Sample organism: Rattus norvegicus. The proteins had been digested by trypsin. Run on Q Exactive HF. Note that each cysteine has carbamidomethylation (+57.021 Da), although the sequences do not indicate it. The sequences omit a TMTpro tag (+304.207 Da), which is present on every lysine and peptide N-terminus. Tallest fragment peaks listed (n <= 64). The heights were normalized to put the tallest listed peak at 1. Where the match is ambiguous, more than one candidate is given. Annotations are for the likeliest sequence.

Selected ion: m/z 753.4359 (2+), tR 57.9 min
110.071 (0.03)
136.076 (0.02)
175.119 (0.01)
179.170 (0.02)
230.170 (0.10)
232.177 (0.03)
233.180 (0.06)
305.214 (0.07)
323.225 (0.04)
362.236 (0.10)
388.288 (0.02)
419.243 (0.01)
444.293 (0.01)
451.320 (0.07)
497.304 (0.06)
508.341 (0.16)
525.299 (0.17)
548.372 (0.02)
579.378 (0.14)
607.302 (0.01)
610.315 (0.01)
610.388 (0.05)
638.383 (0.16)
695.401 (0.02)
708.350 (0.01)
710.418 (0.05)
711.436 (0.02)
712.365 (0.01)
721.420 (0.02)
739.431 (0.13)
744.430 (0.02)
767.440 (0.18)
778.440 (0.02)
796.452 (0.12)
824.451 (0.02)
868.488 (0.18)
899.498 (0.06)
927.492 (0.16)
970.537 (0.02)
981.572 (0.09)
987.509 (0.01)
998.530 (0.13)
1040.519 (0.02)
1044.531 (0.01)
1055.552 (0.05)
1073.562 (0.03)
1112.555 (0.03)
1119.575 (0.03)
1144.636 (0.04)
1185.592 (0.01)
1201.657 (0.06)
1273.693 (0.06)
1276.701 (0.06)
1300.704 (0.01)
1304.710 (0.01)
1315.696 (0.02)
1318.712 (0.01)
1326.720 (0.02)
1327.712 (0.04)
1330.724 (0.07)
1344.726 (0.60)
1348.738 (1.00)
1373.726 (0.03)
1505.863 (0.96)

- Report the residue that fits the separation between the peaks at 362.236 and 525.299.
  The spacing comes out at 163.063. That corresponds to tyrosine (Y), residue mass 163.063.

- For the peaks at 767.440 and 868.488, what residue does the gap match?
  The spacing comes out at 101.048. That corresponds to threonine (T), residue mass 101.048.

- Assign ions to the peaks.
  immonium Y (136.076) | tag ion (305.214) | b1 (362.236) | y1 (451.320) | a2 (497.304) | y2 (508.341) | b2 (525.299) | y3 (579.378) | a3 (610.388) | b3 (638.383) | y4 (710.418) | a4 (711.436) | b4-H2O (721.420) | b4 (739.431) | precursor-H2O^2 (744.430) | y5 (767.440) | b5-H2O (778.440) | b5 (796.452) | y6 (868.488) | a6 (899.498) | b6 (927.492) | a7 (970.537) | y7 (981.572) | b7 (998.530) | b8 (1055.552) | y8 (1144.636) | precursor (1505.863)

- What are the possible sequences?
  GYLTGMAGK
Chance of being right: 0.99
Not ruled out: none in contention